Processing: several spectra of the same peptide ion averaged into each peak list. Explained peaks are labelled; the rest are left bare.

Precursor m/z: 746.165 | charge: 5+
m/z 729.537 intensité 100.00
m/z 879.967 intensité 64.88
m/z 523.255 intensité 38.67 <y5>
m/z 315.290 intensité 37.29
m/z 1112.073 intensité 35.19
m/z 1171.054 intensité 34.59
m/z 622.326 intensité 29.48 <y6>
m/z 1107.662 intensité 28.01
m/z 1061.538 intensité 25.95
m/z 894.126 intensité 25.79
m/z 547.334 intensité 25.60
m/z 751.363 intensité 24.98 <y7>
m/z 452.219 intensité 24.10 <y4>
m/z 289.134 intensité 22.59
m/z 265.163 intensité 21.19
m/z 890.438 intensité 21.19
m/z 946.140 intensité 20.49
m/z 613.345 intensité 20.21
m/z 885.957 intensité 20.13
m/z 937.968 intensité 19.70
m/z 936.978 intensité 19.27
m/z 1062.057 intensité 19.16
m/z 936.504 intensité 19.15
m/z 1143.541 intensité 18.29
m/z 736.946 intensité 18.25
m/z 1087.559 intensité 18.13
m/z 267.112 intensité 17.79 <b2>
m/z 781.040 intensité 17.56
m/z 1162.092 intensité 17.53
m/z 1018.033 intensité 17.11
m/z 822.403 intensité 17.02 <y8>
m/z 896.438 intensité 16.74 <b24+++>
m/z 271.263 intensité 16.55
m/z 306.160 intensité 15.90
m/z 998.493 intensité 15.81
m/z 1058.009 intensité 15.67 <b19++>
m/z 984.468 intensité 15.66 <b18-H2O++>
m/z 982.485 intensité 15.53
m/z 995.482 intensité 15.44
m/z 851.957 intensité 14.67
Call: EHNAEVTGFIRFEVGEGIEKVETDFAAEVAAM(+15.99)SK, 90%
Monoisotopic mass: 3725.7883 Da; Explained intensity: 20%

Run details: The sample was obtained from Escherichia coli. Fragmentation used: HCD.